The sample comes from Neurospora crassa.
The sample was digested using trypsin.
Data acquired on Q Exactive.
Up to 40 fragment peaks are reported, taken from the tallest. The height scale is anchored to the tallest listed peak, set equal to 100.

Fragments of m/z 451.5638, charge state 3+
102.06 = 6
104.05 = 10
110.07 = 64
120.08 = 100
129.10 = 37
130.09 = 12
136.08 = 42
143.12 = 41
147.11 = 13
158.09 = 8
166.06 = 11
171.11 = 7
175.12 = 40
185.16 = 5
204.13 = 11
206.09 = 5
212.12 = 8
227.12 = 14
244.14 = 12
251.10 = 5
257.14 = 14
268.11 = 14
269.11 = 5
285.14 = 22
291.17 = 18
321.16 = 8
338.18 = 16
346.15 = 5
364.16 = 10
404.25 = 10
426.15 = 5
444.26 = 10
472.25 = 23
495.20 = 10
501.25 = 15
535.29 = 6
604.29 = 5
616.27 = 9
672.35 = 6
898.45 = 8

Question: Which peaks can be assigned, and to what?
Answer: immonium F at 120.08, immonium H at 110.07, a2 at 143.12, y1-H2O at 129.10, int FH at 285.14, y3 at 291.17, int FH-CO at 257.14, y1 at 147.11, y1-NH3 at 130.09, y2 at 204.13, immonium M at 104.05, int PEHM at 495.20, y4 at 404.25, int HPE at 364.16, y8 at 898.45, b2 at 171.11, y6 at 672.35, y5 at 535.29, immonium E at 102.06, int HPE-H2O at 346.15, int HM at 269.11

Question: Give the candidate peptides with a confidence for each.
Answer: GLFHPEHMISGK
Probability: 0.99

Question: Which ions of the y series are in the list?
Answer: y1, y2, y3, y4, y5, y6 and y8.

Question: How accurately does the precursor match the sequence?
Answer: Calculated m/z 451.5642 implies an error of -0.8 ppm.

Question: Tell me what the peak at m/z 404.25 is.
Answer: Assignment for m/z 404.25: y4, i.e. the last 4 residues (ISGK), charge 1+.